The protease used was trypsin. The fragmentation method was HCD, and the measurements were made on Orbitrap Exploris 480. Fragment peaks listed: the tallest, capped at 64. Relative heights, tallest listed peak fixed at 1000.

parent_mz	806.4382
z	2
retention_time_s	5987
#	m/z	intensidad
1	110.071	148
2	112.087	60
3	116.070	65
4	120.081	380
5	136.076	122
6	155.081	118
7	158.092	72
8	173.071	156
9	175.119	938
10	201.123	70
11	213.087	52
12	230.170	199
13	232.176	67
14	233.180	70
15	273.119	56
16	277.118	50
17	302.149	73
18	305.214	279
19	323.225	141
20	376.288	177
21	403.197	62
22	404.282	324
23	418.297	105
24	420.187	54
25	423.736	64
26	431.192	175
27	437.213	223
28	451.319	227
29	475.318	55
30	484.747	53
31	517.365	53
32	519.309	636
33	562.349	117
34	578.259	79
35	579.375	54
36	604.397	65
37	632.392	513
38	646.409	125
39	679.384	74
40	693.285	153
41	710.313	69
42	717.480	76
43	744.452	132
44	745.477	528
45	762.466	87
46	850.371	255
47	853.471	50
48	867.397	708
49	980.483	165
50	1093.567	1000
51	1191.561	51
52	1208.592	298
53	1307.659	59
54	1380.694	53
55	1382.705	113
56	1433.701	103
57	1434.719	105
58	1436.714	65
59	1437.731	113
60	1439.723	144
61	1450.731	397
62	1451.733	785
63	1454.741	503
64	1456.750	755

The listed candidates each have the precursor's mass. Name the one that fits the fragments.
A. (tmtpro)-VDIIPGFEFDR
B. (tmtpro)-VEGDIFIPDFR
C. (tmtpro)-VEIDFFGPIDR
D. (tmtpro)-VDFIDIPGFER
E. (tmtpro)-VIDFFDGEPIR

A, i.e. (tmtpro)-VDIIPGFEFDR. The number of matched b and y ions is 10 for A, 5 for B, 5 for C, 6 for D and 7 for E.

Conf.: almost certain, 99%
Ion assignments: 112.087 imm(R-17); 120.081 imm(F); 155.081 int(PG); 158.092 y1-17; 175.119 y1; 273.119 y2-17; 277.118 int(FE); 302.149 int(PGF); 305.214 whole tag; 376.288 a1; 404.282 b1; 420.187 y3-17; 431.192 int(PGFE); 437.213 y3; 519.309 b2; 578.259 int(PGFEF); 604.397 a3; 632.392 b3; 693.285 int(PGFEFD); 717.480 a4; 745.477 b4; 850.371 y7-17; 867.397 y7; 980.483 y8; 1093.567 y9; 1191.561 y10-17; 1208.592 y10